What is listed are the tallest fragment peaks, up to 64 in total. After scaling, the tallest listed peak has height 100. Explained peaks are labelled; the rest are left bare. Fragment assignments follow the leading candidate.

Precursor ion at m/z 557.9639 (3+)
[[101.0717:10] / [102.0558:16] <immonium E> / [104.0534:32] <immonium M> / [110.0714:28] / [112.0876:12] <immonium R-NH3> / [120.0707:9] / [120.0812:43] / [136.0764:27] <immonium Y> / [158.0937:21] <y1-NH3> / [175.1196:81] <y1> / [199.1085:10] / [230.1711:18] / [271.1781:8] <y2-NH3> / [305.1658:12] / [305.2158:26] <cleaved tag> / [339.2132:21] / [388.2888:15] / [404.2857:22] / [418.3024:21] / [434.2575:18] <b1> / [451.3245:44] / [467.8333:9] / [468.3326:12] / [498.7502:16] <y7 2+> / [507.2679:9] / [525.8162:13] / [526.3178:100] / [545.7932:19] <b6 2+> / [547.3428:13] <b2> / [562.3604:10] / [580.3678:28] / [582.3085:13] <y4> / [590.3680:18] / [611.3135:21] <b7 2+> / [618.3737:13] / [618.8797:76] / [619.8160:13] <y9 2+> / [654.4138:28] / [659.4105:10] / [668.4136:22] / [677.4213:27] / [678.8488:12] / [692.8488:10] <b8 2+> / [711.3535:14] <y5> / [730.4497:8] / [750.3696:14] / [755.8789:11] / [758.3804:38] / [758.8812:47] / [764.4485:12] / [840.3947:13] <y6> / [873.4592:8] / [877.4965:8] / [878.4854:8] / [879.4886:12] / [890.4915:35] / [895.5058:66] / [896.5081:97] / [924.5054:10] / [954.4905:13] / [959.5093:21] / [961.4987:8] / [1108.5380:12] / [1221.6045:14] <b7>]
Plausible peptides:
  (tmtpro)-EIEREEMYIR, 0.99
Mods: a TMTpro tag on the N-terminus
Monoisotopic mass: 1670.8622 Da
Error: +4.6 ppm
Order not shown by the fragments: none

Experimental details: Sample from Mus musculus. Sample details: material: medial prefrontal cortex. Proteins were cut into peptides with trypsin. Spectrometer: Orbitrap Fusion Lumos.